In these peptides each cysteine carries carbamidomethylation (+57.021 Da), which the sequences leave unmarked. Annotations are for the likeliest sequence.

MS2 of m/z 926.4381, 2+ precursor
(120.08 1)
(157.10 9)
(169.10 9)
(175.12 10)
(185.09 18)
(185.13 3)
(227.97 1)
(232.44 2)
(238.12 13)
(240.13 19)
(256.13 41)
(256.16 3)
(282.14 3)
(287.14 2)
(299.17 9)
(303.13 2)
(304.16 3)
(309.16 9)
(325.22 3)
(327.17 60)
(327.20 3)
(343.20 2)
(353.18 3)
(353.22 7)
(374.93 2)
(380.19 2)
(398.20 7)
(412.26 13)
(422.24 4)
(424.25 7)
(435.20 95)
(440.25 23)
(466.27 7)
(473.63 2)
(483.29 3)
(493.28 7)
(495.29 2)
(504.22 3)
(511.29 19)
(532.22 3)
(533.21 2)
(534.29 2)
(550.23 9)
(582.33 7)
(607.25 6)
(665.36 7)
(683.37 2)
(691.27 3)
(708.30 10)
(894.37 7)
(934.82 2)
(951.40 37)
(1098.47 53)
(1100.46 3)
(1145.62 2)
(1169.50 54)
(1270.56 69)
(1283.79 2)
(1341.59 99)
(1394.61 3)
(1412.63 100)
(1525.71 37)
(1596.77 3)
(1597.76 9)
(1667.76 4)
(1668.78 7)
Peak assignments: y1+ at 175.12, y2+ at 304.16, y3+ at 435.20, y4+ at 550.23, y5+ at 607.25, y6+ at 708.30, y7+ at 894.37, y8+ at 951.40, y9+ at 1098.47, y10+ at 1169.50, y11+ at 1270.56, y12+ at 1341.59, y13+ at 1412.63, y14+ at 1525.71, y15+ at 1596.77, b2+ at 185.09, b3+ at 256.13, b4+ at 327.17, b5+ at 440.25, b6+ at 511.29, b7+ at 582.33, b8+ at 683.37, y2-NH3+ at 287.14, y4-H2O+ at 532.22, y4-NH3+ at 533.21, y6-NH3+ at 691.27, y13-H2O+ at 1394.61, b3-H2O+ at 238.12, b4-H2O+ at 309.16, b5-H2O+ at 422.24, b6-H2O+ at 493.28, b8-H2O+ at 665.36, a2+ at 157.10, a4+ at 299.17, a5+ at 412.26, a6+ at 483.29, internal PA at 169.10, internal AL at 185.13, internal PAA at 240.13, internal AALA at 327.20, internal PAALA at 424.25, F immonium at 120.08
What it could be:
1. SPAALAATAFGWTGN[Deamidated]MER, confident
Formula: C81H122N22O26S
Precursor mass error: -0.3 ppm
Share of listed intensity explained: 91%
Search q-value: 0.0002
Neutral mass: 1850.862 Da
Order taken from the database: S1-P2

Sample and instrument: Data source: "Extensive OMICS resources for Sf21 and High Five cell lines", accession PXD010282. Species in the dataset: Spodoptera frugiperda and Trichoplusia ni. Experimental condition: strain: High Five; material: cells; extract: tryptic peptides, high pH reversed-phase prefractionated; method: MaxQuant Andromeda peak list, HCD FTMS. Digest: trypsin. Fragment m/z values are singly charged equivalents where a charge could be assigned, and as recorded otherwise.